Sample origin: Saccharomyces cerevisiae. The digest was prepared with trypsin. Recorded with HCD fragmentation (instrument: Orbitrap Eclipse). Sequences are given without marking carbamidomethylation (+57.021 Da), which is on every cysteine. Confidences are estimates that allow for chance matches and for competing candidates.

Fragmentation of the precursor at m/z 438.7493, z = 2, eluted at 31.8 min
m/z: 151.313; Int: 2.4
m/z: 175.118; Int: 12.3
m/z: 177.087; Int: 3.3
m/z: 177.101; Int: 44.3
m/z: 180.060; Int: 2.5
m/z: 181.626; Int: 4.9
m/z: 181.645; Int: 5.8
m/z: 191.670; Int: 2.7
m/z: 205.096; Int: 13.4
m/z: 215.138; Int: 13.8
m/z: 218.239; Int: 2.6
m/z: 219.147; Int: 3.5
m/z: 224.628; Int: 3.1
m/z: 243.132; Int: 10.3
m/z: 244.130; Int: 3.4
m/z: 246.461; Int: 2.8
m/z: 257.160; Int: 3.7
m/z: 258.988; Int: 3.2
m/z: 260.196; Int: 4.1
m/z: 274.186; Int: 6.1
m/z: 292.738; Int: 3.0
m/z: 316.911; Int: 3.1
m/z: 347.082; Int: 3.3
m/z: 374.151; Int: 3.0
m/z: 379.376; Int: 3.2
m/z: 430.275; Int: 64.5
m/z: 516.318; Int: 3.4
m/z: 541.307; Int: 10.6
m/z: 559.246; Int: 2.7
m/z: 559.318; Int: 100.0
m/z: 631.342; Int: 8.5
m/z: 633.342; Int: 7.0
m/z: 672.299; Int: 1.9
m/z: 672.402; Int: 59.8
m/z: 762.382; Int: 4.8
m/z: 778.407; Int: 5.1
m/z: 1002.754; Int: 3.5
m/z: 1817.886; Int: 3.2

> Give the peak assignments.
175.118 = y1; 177.101 = a2; 205.096 = b2; 215.138 = int. IE-CO; 243.132 = int. IE; 257.160 = y2-NH3; 274.186 = y2; 430.275 = y4; 541.307 = y5-H2O; 559.318 = y5; 672.402 = y6

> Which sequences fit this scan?
GFIEGVVR (prob. 0.99)

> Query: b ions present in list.
b2.